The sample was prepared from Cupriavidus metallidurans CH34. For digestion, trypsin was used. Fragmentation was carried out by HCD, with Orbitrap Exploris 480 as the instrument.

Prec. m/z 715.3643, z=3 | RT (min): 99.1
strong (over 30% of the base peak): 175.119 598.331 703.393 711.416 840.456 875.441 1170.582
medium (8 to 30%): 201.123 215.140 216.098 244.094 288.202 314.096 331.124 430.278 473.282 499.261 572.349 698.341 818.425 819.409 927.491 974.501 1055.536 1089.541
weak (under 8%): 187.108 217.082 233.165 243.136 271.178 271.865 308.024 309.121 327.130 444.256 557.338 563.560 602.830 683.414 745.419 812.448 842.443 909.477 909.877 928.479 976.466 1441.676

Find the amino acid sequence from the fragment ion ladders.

With m/z 715.3643 and charge 3+, the precursor has a neutral mass of 2143.071 Da.

The y ions, taken from the C-terminus, build up from water plus a proton (19.018):
y1 175.119: +156.101 = R
y2 288.202: +113.083 = L/I
y4 473.282: +185.080 = possibly A + N, or G + Q
y5 572.349: +99.067 = V
y6 703.393: +131.044 = M
y7 818.425: +115.032 = D
y8 875.441: +57.016 = G
y9 974.501: +99.060 = V
y10 1089.541: +115.040 = D
MH+ minus the last y ion: 1054.54 = a stretch of undetermined residues

The b series is read from the N-terminus and starts from a proton (1.007):
b 499.261: +498.254 = a stretch of undetermined residues
b 598.331: +99.070 = V
b 711.416: +113.085 = L/I
b 840.456: +129.040 = E
b 927.491: +87.035 = S
b 1055.536: +128.045 = Q
b 1170.582: +115.046 = D

Result: {498.254}VLESQDVGDMV{185.080}LR, incomplete where a mass is shown. I and L are not distinguished.

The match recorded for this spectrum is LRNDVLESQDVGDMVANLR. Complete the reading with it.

LRND weighs 498.255, for the gap of 498.254.
AN weighs 185.080, for the gap of 185.080.
Its calculated mass is 2143.069 Da, and the precursor gives 2143.071.

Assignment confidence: 0.99
Interpreted peaks:
875.441: y8
840.456: b7
703.393: y6
711.416: b6
1170.582: b10
175.119: y1
598.331: b5
473.282: y4
499.261: b4
974.501: y9
572.349: y5
818.425: y7
331.124: SQD internal
1089.541: y10
216.098: SQ internal
927.491: b8
215.140: LE-CO internal
244.094: QD internal
1055.536: b9
288.202: y2
271.178: y2-NH3
1441.676: b13
909.477: b8-H2O
243.136: LE internal
976.466: b18-H2O^2+
217.082: ES internal